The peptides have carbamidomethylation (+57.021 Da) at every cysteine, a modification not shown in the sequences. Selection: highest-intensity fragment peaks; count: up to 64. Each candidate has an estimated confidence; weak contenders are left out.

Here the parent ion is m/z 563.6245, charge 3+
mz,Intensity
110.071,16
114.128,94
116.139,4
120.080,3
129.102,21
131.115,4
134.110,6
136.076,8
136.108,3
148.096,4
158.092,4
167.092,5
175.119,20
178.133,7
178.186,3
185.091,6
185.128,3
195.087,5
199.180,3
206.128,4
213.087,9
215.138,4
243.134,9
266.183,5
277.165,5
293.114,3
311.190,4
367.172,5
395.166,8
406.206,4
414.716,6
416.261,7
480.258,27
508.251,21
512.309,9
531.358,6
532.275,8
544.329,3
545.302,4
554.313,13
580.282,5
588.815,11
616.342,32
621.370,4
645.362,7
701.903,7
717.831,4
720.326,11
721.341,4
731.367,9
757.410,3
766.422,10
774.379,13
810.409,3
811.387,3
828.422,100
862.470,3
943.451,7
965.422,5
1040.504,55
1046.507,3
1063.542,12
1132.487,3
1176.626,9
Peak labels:
| m/z | ion |
|---|---|
| 175.12 | y1 |
| 416.26 | y3 |
| 545.30 | y4 |
| 616.34 | y5 |
| 731.37 | y6 |
| 828.42 | y7 |
| 414.72 | y7++ |
| 943.45 | y8 |
| 1040.50 | y9 |
| 717.83 | y13++ |
| 774.38 | y14++ |
| 512.31 | b5 |
| 158.09 | y1-NH3 |
| 810.41 | y7-H2O |
| 811.39 | y7-NH3 |
| 406.21 | y7-NH3++ |
| 580.28 | y10-H2O++ |
| 114.13 | a1 |
| 167.09 | int GH-CO |
| 185.09 | int PD-CO |
| 185.13 | int LA |
| 195.09 | int GH |
| 213.09 | int PD |
| 215.14 | int EL-CO |
| 243.13 | int EL |
| 395.17 | int AEGH |
| 110.07 | imm. H |
Interpretation: (+28.03)-LLAEGHPDPDAELQR, probability 90%
PTMs: dimethylation on the N-terminus
Formula: C73H117N21O25
Theoretical neutral mass: 1687.8529 Da
Explained intensity: 63%
Bond coverage: 11 of 14
From protein: RNA-binding protein 25 (Rbm25, B2RY56)
Protein positions: 545-559
Protein's organism: Mus musculus
Order not fixed by the main ion series: A3-G5, L13-Q14

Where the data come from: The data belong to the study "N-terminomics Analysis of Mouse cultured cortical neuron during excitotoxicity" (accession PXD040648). The sample was obtained from Mus musculus. Sample details: strain: C57BL/6; material: primary cortical neurons (embryonic, 7 days in vitro); medium: neurobasal medium with B27; extract: N-terminal peptide enrichment (TAILS); fraction: fraction 1. The peptides come from proteins digested with trypsin. The spectra come from LTQ Orbitrap, and fragmentation was by HCD.